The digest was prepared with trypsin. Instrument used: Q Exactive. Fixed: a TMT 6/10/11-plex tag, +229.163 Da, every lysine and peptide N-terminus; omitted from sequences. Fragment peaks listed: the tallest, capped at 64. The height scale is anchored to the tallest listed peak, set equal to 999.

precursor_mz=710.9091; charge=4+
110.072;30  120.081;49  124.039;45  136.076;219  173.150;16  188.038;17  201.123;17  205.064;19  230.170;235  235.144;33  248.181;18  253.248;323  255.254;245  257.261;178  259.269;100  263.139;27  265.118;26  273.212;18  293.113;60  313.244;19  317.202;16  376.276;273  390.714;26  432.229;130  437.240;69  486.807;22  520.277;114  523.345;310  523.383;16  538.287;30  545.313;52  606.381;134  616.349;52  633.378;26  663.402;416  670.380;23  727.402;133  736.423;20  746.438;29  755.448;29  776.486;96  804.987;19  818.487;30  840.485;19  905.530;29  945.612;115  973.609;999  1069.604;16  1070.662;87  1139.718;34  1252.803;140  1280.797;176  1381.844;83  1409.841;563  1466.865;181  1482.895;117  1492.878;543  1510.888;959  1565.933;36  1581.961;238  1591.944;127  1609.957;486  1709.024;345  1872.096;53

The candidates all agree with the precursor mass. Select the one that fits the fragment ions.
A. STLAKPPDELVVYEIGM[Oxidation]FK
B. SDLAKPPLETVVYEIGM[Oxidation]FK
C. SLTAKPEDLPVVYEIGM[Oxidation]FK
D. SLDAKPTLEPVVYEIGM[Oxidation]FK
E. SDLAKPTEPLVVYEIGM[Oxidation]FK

B = SDLAKPPLETVVYEIGM[Oxidation]FK. Ion types: b and y; matched: 10 for A, 17 for B, 10 for C, 14 for D and 15 for E.

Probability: 0.99
What each peak is: b5 (973.609), b10 (1510.888), b9 (1409.841), b10-H2O (1492.878), b11 (1609.957), y4-CH4SO (663.402), b12 (1709.024), y2 (523.345), y1 (376.276), a11 (1581.961), intact tag (230.170), imm Y (136.076), b8 (1280.797), a8 (1252.803), y3-CH4SO (606.381), y4 (727.402), b2 (432.229), b11-H2O (1591.944), a10 (1482.895), a5 (945.612), y5-CH4SO (776.486), b6 (1070.662), a9 (1381.844), int. PPLE (437.240), int. YE (293.113), b13 (1872.096), b4 (616.349), b3 (545.313), imm F (120.081), int. VY-CO (235.144), int. PPLET (538.287), y6-CH4SO (905.530), int. VY (263.139), int. YE-CO (265.118), y3 (670.380), int. GM[Oxidation] (205.064), y5 (840.485), int. TV (201.123), b1 (317.202)